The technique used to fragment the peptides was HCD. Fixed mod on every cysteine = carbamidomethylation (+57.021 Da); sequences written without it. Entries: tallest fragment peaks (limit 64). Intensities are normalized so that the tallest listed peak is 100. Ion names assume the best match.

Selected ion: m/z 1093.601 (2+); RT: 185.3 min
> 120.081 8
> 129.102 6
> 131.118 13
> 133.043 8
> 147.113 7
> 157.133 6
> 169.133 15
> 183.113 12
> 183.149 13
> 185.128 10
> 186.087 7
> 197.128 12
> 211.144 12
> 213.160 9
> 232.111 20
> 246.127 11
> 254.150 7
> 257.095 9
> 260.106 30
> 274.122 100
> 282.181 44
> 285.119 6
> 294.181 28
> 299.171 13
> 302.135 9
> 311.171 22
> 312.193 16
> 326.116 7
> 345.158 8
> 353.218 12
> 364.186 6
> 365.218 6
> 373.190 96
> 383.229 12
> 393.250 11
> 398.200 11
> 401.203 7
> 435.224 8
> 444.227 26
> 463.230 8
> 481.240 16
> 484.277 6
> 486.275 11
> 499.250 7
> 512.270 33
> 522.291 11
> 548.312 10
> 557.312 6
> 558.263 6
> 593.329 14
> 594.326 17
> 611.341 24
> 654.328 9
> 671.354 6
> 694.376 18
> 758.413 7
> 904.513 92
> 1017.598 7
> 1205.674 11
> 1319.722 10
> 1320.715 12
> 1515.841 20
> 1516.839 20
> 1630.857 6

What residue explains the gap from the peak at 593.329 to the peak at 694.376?
Spacing 101.047 -> threonine (T), residue mass 101.048.

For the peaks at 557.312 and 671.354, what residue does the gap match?
The observed gap, 114.042, agrees with the residue mass of asparagine (N), 114.043.

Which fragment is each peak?
m/z 147.113: y1+
m/z 294.181: y2+
m/z 393.250: y3+
m/z 522.291: y4+
m/z 593.329: y5+
m/z 694.376: y6+
m/z 904.513: y8+
m/z 1017.598: y9+
m/z 1205.674: y11+
m/z 1319.722: y12+
m/z 1515.841: y14+
m/z 274.122: b2+
m/z 373.190: b3+
m/z 486.275: b4+
m/z 557.312: b5+
m/z 671.354: b6+
m/z 129.102: y1-H2O+
m/z 654.328: b6-NH3+
m/z 246.127: a2+
m/z 157.133: internal-IA-CO
m/z 169.133: internal-PV-CO
m/z 183.149: internal-IP-CO
m/z 185.128: internal-IA
m/z 186.087: internal-AN
m/z 197.128: internal-PV
m/z 211.144: internal-IP
m/z 213.160: internal-VI
m/z 232.111: internal-CV-CO
m/z 260.106: internal-CV
m/z 299.171: internal-IAN
m/z 302.135: internal-TAE
m/z 311.171: internal-NPV
m/z 312.193: internal-TIP
m/z 383.229: internal-PITA
m/z 398.200: internal-PVNS
m/z 401.203: internal-TAEV
m/z 444.227: internal-CVIA
m/z 499.250: internal-PVNST
m/z 512.270: internal-PITAE
m/z 611.341: internal-PITAEV
m/z 120.081: Imm-F
m/z 133.043: Imm-C(cam)
m/z 1320.715: y12+ iso1
m/z 1516.839: y14+ iso1

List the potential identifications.
ICVIANPVNSTIPITAEVFK (very strong, 99%)

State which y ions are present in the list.
y1, y2, y3, y4, y5, y6, y8, y9, y11, y12 and y14.

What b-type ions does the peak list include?
b2, b3, b4, b5 and b6.

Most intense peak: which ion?
The signal at m/z 274.122 corresponds to b2+, namely the first 2 residues (IC), charge 1+.

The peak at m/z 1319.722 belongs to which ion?
The ion observed at m/z 1319.722 is y12+. It represents the last 12 residues (NSTIPITAEVFK), charge 1+.